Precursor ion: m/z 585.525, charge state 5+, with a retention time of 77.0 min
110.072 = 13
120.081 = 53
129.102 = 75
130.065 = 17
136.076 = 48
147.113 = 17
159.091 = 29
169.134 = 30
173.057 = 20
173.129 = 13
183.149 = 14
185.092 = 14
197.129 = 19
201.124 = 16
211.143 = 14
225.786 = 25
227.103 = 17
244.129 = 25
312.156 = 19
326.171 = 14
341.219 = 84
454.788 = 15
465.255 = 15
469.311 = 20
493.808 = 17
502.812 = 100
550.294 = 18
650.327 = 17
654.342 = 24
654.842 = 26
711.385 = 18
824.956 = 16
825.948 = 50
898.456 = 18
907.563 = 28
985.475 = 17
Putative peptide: DGVPVDKPIYNHVSGLLDPPEVIKPPK, probability 0.60
Observed mass: 2922.589 Da
Ions assigned: H immonium = 110.072, y1-18 = 129.102, Y immonium = 136.076, y1 = 147.113, b2 = 173.057, a3 = 244.129, int PVD = 312.156, int LDP = 326.171, y3 = 341.219, y4 = 469.311, y9-18^2 = 493.808, y9^2 = 502.812, y8 = 907.563

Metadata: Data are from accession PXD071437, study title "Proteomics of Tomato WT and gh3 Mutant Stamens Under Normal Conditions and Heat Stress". Source organism: Solanum lycopersicum. Conditions of this sample: strain: Micro-Tom; material: stamens from 10 mm floral buds. Digestion protease: trypsin. Instrument: Q Exactive.